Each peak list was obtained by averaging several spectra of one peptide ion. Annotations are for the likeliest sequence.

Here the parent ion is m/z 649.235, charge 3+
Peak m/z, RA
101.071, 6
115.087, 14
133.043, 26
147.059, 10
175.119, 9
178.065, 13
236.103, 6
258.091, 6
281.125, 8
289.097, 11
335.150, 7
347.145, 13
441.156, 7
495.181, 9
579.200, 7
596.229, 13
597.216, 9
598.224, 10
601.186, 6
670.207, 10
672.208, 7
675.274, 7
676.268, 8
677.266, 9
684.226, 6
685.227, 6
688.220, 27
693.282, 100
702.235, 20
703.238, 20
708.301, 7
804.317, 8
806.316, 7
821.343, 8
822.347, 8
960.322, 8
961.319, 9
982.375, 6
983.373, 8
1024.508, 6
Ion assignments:
y1: 175.119
y2: 335.150
y3: 495.181
y4: 596.229
y5: 693.282
y5(2+): 347.145
y6: 821.343
y4-NH3: 579.200
y5-H2O: 675.274
y6-NH3: 804.317
b4-H2O: 601.186
b5-H2O: 688.220
int. C(+57.02)Q: 289.097
imm(Q): 101.071
imm(C(cam)): 133.043
y6 isotope: 822.347
Proposed sequence: (+42.01)-QC(+57.02)C(+57.02)QSVC(+57.02)C(+57.02)QPTC(+57.02)C(+57.02)R (90%)
Chemical formula: C70H116N26O27S6
Calculated monoisotopic mass: 1944.6828 Da
Matched intensity: 54%
Residues whose order the peaks leave open: Q1-C8

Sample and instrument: Organism(s): Homo sapiens. The data were collected using HCD fragmentation.